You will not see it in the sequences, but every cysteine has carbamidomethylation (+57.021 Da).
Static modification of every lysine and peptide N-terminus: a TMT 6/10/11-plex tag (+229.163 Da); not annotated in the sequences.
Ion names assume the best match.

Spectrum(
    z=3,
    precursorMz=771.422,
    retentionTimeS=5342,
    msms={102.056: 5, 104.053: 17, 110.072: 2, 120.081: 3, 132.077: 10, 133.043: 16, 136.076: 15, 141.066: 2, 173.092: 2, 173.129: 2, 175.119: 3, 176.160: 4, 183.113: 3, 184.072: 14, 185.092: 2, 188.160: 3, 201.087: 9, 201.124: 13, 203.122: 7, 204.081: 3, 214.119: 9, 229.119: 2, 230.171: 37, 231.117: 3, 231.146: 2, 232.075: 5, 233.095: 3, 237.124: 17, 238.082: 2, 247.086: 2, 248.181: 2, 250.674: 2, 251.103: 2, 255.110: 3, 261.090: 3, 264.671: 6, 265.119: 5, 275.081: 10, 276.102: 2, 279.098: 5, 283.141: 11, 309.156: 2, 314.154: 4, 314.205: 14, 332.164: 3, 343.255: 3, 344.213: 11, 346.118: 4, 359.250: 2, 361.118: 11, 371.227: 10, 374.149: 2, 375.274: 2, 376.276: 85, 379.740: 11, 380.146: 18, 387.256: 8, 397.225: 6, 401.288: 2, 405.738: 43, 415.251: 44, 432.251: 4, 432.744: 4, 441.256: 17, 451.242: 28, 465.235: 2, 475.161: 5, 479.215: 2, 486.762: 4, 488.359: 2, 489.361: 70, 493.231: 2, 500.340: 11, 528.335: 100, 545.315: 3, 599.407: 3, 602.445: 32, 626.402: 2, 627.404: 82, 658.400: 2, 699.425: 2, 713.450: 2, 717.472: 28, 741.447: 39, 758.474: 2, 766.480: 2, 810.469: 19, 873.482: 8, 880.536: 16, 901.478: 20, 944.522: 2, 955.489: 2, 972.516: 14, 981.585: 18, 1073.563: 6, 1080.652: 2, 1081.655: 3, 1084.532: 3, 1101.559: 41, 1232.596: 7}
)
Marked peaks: 376.276 -> y1+ +K; 489.361 -> y2+ +I; 602.445 -> y3+ +I; 717.472 -> y4+ +D; 880.536 -> y5+ +Y; 981.585 -> y6+ +T; 1080.652 -> y7+ +V; 344.213 -> b1+ +N; 415.251 -> b2+ +A; 528.335 -> b3+ +I; 627.404 -> b4+ +V; 741.447 -> b5+ +N; 901.478 -> b6+ +C; 972.516 -> b7+ +A; 1101.559 -> b8+ +E; 1232.596 -> b9+ +M; 359.250 -> y1-NH3+; 955.489 -> b7-NH3+; 1084.532 -> b8-NH3+; 387.256 -> a2+; 500.340 -> a3+; 599.407 -> a4+; 713.450 -> a5+; 873.482 -> a6+; 944.522 -> a7+; 1073.563 -> a8+; 173.092 -> int AE-CO; 173.129 -> int VT-CO; 183.113 -> int VT-H2O; 201.087 -> int AE; 201.124 -> int VT; 203.122 -> int MV-CO; 204.081 -> int CA-CO; 214.119 -> int VN; 229.119 -> int DI; 231.117 -> int MV; 232.075 -> int CA; 233.095 -> int EM-CO; 237.124 -> int TY-CO; 247.086 -> int NC-CO; 251.103 -> int YD-CO; 261.090 -> int EM; 265.119 -> int TY; 275.081 -> int NC; 279.098 -> int YD; 314.154 -> int MVT-H2O; 332.164 -> int MVT; 346.118 -> int NCA; 361.118 -> int CAE; 374.149 -> int VNC; 380.146 -> int TYD; 475.161 -> int NCAE; 479.215 -> int VTYD; 493.231 -> int TYDI; 102.056 -> imm E; 104.053 -> imm M; 133.043 -> imm C(cam); 136.076 -> imm Y; 230.171 -> intact tag; 1081.655 -> y7+ iso1
Candidate peptides:
#1 NAIVNCAEMVTYDIIK	confident
PTMs: only the fixed ones | Molecular formula: C96[13C]8H172N22[15N]2O30S2 | Calculated monoisotopic mass: 2311.2322 Da | Intensity explained: 78% | Bonds covered: 15 of 15 | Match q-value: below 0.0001 | From protein: Putative mitochondrial transporter UCP3 (Ucp3, P56501) | Location: 185-200 | Species: Mus musculus | Measured neutral mass: 2311.244 Da

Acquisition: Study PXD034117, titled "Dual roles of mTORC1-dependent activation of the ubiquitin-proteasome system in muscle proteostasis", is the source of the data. Source organism: Mus musculus. Recorded for this sample: material: skeletal muscle. Digestion protease: trypsin. MS instrument: Q Exactive HF.